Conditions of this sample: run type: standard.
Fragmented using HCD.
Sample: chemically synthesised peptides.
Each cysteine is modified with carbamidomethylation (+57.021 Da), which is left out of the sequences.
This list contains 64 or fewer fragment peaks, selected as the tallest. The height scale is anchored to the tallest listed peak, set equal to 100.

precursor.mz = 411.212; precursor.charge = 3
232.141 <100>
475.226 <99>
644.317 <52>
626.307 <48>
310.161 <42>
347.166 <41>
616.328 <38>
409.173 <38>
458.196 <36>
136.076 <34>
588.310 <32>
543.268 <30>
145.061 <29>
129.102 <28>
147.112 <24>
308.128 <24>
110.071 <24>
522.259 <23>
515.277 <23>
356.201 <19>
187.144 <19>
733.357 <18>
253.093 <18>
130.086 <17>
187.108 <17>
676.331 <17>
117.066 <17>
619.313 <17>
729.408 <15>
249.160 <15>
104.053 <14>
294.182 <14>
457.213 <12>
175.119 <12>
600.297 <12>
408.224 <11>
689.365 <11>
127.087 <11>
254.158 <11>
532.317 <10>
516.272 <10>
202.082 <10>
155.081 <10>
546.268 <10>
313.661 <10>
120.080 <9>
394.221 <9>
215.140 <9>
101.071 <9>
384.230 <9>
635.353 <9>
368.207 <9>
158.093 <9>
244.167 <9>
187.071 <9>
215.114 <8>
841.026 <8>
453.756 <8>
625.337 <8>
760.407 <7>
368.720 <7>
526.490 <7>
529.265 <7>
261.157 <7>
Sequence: RPGTMTLQDGR - 99%
Chemical formula: C49H86N18O17S
Monoisotopic mass: 1230.6139 Da
Bond coverage: 7 of 10
Annotated peaks: 232.141 (y2) | 475.226 (y4) | 644.317 (b6) | 626.307 (b6-18) | 347.166 (y3) | 458.196 (y4-17) | 588.310 (y5) | 543.268 (b5) | 515.277 (a5) | 187.144 (TL-28 internal) | 104.053 (Imm-M) | 457.213 (y4-18) | 175.119 (y1) | 689.365 (y6) | 127.087 (PG-28 internal) | 254.158 (b2) | 155.081 (PG internal) | 313.661 (b6-18^2) | 394.221 (b4-18) | 215.140 (TL internal) | 101.071 (Imm-Q) | 158.093 (y1-17) | 215.114 (y2-17) | 529.265 (b10^2)